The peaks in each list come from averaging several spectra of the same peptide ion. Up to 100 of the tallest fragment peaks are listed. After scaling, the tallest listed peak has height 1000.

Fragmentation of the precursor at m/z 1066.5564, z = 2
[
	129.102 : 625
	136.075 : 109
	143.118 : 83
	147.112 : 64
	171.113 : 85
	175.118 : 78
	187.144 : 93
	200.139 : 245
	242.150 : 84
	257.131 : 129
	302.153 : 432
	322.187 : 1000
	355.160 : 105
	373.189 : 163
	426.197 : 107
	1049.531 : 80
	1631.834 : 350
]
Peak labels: [(175.12, "y1"), (322.19, "y2"), (1049.53, "y9"), (1631.83, "y15"), (171.11, "b2"), (302.15, "b3"), (373.19, "b4"), (143.12, "a2"), (200.14, "internal-AK")]
Shortlist:
1. GLMAKPDGSIIETPITAN(deam)FR, probability 90%
Modified residues: deamidation on N18
Formula: C94H154N24O30S
Monoisotopic mass: 2131.0983 Da
Explained intensity: 66%
From protein: DNA-directed RNA polymerase subunit beta' (rpoC, P0A8T7)
Position in protein: 745-764
Protein's organism: Escherichia coli
Residues whose order the peaks leave open: G1-L2, P6-I11, E12-N18

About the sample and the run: The sample under study is from Escherichia coli. Fragmentation technique: HCD.